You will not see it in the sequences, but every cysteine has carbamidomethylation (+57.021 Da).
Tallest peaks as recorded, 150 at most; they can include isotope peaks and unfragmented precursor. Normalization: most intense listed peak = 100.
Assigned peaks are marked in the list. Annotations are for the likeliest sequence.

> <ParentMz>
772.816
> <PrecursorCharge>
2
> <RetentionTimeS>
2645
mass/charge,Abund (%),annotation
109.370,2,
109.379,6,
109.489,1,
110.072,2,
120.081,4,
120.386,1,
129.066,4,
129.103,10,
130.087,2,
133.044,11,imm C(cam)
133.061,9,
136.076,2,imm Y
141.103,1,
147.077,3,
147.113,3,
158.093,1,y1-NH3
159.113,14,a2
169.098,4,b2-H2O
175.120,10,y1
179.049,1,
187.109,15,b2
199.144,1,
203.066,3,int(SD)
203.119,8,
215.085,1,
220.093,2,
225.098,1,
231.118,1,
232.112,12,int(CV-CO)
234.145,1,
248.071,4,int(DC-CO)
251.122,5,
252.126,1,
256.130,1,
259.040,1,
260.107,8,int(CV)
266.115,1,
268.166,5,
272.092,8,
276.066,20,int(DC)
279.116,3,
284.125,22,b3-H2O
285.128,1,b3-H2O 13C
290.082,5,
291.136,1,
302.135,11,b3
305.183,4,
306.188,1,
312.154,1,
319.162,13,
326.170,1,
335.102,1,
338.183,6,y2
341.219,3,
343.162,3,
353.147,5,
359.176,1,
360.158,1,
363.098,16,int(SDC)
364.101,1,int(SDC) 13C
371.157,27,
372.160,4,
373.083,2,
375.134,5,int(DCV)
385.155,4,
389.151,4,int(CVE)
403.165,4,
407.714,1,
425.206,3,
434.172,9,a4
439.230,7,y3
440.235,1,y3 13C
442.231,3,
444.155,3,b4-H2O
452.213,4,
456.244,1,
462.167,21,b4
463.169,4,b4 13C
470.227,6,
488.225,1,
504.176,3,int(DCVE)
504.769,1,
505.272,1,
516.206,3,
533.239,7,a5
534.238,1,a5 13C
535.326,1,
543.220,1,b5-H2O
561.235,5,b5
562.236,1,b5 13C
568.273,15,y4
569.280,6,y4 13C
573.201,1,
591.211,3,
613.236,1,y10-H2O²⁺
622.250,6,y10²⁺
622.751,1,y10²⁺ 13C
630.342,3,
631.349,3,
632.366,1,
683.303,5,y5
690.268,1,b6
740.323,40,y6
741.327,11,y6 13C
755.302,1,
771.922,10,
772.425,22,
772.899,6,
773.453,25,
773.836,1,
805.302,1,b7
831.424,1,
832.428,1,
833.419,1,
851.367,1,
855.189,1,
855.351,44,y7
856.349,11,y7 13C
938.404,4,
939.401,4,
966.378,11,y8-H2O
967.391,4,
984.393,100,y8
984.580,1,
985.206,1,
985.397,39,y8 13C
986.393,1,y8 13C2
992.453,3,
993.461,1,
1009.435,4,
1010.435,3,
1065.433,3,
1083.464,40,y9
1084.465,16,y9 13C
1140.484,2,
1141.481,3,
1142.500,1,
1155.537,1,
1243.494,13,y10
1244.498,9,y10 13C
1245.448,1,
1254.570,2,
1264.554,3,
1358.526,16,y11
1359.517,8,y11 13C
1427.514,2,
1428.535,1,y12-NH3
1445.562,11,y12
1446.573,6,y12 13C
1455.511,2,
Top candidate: VSDCVEDGDETYR [firm, 99%]
PTMs: only the fixed ones; Theoretical neutral mass: 1543.6097 Da; Intensity explained: 67%; Cleavages seen: 12 of 12; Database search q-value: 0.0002; Protein: Uncharacterized protein (NEMVEDRAFT_v1g245614, A7SJ78); Protein's organism: Nematostella vectensis; Order not fixed by the main ion series: none

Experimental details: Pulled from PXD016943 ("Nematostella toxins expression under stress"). Sample origin: Nematostella vectensis. The peptides come from proteins digested with trypsin. Instrument: Q Exactive; fragmentation: HCD.